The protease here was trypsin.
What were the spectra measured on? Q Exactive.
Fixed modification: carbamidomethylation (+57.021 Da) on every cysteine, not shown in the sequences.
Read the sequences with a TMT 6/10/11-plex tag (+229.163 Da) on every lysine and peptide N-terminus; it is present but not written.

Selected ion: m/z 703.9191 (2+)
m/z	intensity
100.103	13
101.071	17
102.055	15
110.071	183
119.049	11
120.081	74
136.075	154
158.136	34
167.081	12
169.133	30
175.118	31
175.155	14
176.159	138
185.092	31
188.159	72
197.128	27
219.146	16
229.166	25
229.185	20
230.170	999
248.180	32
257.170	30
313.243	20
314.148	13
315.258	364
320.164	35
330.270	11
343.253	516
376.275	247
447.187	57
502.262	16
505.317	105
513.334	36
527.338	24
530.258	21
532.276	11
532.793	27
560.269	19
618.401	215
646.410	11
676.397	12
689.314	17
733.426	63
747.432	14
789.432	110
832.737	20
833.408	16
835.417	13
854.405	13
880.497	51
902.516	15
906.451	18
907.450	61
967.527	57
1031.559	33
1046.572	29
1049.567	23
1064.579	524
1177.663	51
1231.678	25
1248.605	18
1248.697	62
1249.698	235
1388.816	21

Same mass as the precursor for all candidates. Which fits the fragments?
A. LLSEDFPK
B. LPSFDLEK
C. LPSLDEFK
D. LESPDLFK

Option B. A count of matched b and y ions gives 5 for A, 13 for B, 8 for C and 5 for D.

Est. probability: 0.99
Peak identities:
230.170: cleaved tag
1064.579: y7
343.253: b1
315.258: a1
376.275: y1
618.401: y3
789.432: b5
505.317: y2
120.081: immonium F
733.426: y4
447.187: internal PSFD
967.527: y6
880.497: y5
1031.559: b7
185.092: internal PS
1046.572: y7-H2O
532.793: y7^2
527.338: b3
560.269: internal PSFDL
689.314: internal PSFDLE
902.516: b6
102.055: immonium E
167.081: internal PS-H2O